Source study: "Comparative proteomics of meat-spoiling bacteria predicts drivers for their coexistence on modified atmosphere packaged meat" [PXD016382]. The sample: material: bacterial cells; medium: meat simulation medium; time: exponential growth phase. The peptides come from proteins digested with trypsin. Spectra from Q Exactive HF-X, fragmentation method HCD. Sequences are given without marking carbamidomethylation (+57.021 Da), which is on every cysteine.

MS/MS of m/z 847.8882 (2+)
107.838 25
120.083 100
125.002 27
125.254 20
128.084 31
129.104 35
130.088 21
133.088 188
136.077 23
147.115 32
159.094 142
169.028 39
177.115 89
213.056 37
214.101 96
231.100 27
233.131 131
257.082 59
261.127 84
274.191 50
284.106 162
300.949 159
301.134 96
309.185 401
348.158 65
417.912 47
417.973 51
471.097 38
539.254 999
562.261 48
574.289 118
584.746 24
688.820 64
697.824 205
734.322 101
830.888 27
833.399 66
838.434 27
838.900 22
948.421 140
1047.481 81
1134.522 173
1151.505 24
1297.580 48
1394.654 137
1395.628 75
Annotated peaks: y1 (147.115) | y6 (574.289) | y7 (734.322) | y8 (833.399) | y9 (948.421) | y10 (1047.481) | y11 (1134.522) | y12 (1297.580) | y13 2+ (697.824) | b2 (301.134) | y1-H2O (129.104) | y1-NH3 (130.088) | y13-H2O 2+ (688.820) | b2-NH3 (284.106) | internal-PYS (348.158) | internal-PYSVD (562.261) | immonium Y (136.077) | immonium W (159.094)
Candidate sequences:
1. WNPYSVDVCPEGGSK: very high
Calculated mass: 1693.7406 Da
Mass error: +12.5 ppm
Bonds covered: 9 of 14
Observed mass: 1693.762 Da